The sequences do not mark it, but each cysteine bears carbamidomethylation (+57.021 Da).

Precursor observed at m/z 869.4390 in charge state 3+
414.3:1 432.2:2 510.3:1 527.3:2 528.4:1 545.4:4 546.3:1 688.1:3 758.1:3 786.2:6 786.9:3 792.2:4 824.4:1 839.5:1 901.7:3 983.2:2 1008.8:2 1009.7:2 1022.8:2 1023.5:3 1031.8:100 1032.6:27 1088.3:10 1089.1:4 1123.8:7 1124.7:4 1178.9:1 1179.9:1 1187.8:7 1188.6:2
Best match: TMQALPYSTVGNSNNYLHLS(fo)VLR
Probability correct: 15%
Runners-up: TMQALPYSTVGNS(fo)NNYLHLSVLR (15%)
What each peak is (best match): {"y13^2": 758.1, "y16^2": 901.7, "y18^2": 1031.8, "y18^3": 688.1, "y19^2": 1088.3, "y20^2": 1123.8, "y21^2": 1187.8, "y21^3": 792.2, "b4": 432.2, "b5": 545.4, "b5-H2O": 527.3, "b5 isotope": 546.3}

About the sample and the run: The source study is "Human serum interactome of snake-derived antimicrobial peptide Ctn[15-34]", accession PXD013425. This sample is of Homo sapiens origin. The peptides come from proteins digested with trypsin. How were the spectra acquired? On LTQ Orbitrap Velos, using CID. Fragment m/z values are accurate only to about 0.5.